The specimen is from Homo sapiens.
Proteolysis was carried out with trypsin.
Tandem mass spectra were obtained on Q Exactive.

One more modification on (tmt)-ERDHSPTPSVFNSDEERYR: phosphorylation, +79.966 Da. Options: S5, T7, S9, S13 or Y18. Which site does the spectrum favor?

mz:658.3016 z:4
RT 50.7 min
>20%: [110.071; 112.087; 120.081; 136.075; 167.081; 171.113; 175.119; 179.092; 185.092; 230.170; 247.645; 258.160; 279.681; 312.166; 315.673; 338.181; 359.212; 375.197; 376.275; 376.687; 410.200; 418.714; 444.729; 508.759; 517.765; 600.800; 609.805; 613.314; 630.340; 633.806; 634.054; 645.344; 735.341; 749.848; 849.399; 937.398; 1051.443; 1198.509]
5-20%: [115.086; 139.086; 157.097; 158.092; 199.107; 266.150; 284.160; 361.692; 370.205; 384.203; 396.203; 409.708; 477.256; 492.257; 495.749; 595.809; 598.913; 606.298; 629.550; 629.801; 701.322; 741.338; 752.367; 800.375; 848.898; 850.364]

The site that agrees with y13 2+ at 800.375 and y14 2+ at 848.898 is S5 and not T7. Localization to S5 is in line with y11 2+ at 701.322, y12 2+ at 749.848 and y14 2+ at 848.898; localization to S9 is not. Compatible with y11 2+ at 701.322, y12 2+ at 749.848 and y14 2+ at 848.898: S5. Not compatible: S13. Site: S5. Peptide: (tmt)-ERDHS(ph)PTPSVFNSDEERYR.

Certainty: very high, 98%
Annotation: 175.119 y1 | 338.181 y2 | 247.645 y3 2+ | 312.166 y4 2+ | 752.367 y5 | 376.687 y5 2+ | 701.322 y11 2+ | 749.848 y12 2+ | 800.375 y13 2+ | 848.898 y14 2+ | 359.212 b1 | 258.160 b2 2+ | 630.340 b3 | 315.673 b3 2+ | 384.203 b4 2+ | 158.092 y1-NH3 | 477.256 y3-NH3 | 606.298 y4-NH3 | 735.341 y5-NH3 | 850.364 y6-NH3 | 937.398 y7-NH3 | 1051.443 y8-NH3 | 1198.509 y9-NH3 | 741.338 y12-NH3 2+ | 613.314 b3-NH3 | 375.197 b4-H2O 2+ | 418.714 b5-H3PO4 2+ | 517.765 b7-H3PO4 2+ | 609.805 b9-H3PO4 2+ | 633.806 parent-H3PO4 4+ | 157.097 internal PS-CO | 167.081 internal PS-H2O | 171.113 internal PT-CO | 185.092 internal PS | 199.107 internal PT | 266.150 internal PSV-H2O | 284.160 internal PSV | 110.071 H immonium | 112.087 R-NH3 immonium | 120.081 F immonium | 136.075 Y immonium | 230.170 whole tag | 634.054 parent-H3PO4 4+ isotope | 849.399 y14 2+ isotope